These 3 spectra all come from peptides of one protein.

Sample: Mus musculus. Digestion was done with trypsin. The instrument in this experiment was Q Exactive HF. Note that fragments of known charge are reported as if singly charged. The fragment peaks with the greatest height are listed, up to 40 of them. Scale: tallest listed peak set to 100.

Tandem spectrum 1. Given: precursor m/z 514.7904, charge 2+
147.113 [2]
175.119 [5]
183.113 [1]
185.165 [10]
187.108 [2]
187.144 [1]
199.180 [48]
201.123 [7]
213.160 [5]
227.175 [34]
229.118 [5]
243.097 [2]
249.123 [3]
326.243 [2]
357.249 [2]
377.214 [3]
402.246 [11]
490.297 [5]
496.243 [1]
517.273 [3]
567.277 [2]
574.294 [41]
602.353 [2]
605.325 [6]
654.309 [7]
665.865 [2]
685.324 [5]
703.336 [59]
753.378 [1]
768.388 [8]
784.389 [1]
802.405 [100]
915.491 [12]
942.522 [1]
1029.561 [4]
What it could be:
- LLVEGDNLR	99%
Peak labels:
y1 175.119
internal LV-CO 185.165
a2 199.180
internal VE-CO 201.123
internal LV 213.160
b2 227.175
internal VE 229.118
b3 326.243
y3 402.246
y4 517.273
y5 574.294
y6-H2O 685.324
y6 703.336
y7-H2O 784.389
y7 802.405
y8 915.491

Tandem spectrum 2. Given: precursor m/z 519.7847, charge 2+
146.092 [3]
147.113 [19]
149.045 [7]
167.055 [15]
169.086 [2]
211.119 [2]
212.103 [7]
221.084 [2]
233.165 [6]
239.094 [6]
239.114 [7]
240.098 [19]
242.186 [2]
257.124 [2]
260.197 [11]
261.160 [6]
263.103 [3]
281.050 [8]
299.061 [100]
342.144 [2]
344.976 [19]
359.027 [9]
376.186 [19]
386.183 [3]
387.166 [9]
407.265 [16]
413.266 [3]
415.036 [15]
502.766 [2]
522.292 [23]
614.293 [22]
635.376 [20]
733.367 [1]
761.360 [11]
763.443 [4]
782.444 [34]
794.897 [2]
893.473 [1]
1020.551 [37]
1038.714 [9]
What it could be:
- QQFLDFLK	99%
Peak labels:
y1 147.113
internal FL-CO 233.165
b2-H2O 239.114
b2-NH3 240.098
y2-H2O 242.186
b2 257.124
y2 260.197
internal FL 261.160
internal DF 263.103
internal FLD 376.186
b3-H2O 386.183
b3-NH3 387.166
y3 407.265
y4 522.292
b5-H2O 614.293
y5 635.376
b6-H2O 761.360
y6 782.444
y7-NH3 893.473

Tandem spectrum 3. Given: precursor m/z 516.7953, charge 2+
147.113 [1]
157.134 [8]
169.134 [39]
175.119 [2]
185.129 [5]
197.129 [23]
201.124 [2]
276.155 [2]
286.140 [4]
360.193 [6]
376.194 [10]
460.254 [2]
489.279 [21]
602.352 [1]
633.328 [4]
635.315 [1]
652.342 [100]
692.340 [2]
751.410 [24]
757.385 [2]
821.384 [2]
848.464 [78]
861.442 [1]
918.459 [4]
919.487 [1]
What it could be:
- LAPVYLSNR	99%
Peak labels:
a2 157.134
internal PV-CO 169.134
y1 175.119
b2 185.129
internal PV 197.129
internal LS 201.124
internal PVY 360.193
y3 376.194
y8²⁺ 460.254
y4 489.279
y5-NH3 635.315
y5 652.342
y6 751.410
y7 848.464

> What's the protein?
DNA-directed RNA polymerase subunit (Polr3a, B2RXC6).

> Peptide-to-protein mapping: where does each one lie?
QQFLDFLK (123-130), LAPVYLSNR (686-694), LLVEGDNLR (1225-1233).

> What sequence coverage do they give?
That is 26 of 1390 residues, so 2%.